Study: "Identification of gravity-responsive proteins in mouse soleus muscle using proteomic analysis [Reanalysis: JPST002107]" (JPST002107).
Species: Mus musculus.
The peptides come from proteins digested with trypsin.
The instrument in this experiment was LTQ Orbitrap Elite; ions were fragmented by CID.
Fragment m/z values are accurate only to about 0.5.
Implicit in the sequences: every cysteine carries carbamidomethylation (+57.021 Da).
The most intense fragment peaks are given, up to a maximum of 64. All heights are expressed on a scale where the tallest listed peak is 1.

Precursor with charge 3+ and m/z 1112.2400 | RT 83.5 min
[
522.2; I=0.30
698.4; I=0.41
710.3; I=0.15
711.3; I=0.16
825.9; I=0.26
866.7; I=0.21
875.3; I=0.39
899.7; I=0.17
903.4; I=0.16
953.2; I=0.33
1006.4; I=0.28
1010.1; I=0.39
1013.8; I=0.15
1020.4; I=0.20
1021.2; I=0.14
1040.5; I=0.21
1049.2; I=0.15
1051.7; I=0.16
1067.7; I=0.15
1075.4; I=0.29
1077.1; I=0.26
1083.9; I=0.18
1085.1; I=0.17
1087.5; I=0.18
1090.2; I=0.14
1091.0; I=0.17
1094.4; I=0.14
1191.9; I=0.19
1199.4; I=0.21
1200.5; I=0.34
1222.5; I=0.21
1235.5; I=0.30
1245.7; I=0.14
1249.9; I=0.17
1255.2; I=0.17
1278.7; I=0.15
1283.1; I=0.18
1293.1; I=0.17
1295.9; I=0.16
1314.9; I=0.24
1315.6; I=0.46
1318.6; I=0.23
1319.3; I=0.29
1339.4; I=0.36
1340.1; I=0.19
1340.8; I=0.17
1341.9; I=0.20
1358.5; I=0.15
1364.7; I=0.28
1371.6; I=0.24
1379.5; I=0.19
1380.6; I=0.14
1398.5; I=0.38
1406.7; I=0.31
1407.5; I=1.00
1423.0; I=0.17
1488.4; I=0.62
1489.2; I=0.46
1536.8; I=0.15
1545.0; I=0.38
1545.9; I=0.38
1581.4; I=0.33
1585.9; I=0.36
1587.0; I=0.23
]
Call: AALSAGKVPPETIDSVIVGNVM[Oxidation]QSSSDAAYLAR as its M+1 isotope, 90%
Modified residues: oxidation on M22 | Chemical formula: C143H237N39O50S | Explained intensity: 37% | Protein match: 3-ketoacyl-CoA thiolase, mitochondrial (Acaa2, Q8BWT1) | Location: 39-71 | Taxon: Mus musculus | Neutral mass: 3333.698 Da (M+1 peak)
Identified fragments: 1488.4: b_30(2+) | 1315.6: y_12 | 698.4: b_8 | 875.3: b_18(2+) | 1010.1: b_21(2+) | 1545.0: b_31(2+) | 1585.9: y_15 | 953.2: y_9 | 1406.7: b_29(2+) | 1235.5: b_13 | 522.2: y_4 | 825.9: b_17(2+) | 1371.6: b_28(2+) | 1318.6: y_25(2+) | 1587.0: y_15+i | 1040.5: y_10 | 1083.9: b_22(2+) | 899.7: y_17(2+) | 903.4: b_19(2+) | 1536.8: b_16